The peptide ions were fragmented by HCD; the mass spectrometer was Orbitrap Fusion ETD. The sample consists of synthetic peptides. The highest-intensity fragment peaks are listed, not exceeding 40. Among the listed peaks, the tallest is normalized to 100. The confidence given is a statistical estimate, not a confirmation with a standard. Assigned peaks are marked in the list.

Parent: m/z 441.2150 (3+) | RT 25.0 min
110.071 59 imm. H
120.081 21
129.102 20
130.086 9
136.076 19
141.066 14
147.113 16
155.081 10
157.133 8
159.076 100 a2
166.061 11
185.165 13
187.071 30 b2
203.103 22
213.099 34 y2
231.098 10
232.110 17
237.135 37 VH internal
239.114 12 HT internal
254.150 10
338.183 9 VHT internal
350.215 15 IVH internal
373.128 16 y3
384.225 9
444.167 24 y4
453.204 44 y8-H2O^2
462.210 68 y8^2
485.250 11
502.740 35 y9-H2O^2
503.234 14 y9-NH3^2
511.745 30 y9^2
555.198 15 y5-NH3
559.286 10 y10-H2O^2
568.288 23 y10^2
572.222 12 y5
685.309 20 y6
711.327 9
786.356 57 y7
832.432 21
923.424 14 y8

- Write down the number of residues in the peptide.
  Peptide length = 12 residues.

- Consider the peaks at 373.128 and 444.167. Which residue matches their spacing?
  The residue mass of alanine (A) is 71.037, which matches the gap of 71.039.

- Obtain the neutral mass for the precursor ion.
  1320.623 Da. Working: subtract the proton mass 1.00728 from the m/z, then multiply by 3.

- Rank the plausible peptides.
  #1 DAIVHTLQAC(cam)HG (firm, 99%)

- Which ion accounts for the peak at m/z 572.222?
  m/z 572.222: y5, the last 5 residues (QACHG), charge 1+.

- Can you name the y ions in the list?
  y2, y3, y4, y5, y6, y7, y8, y9 and y10.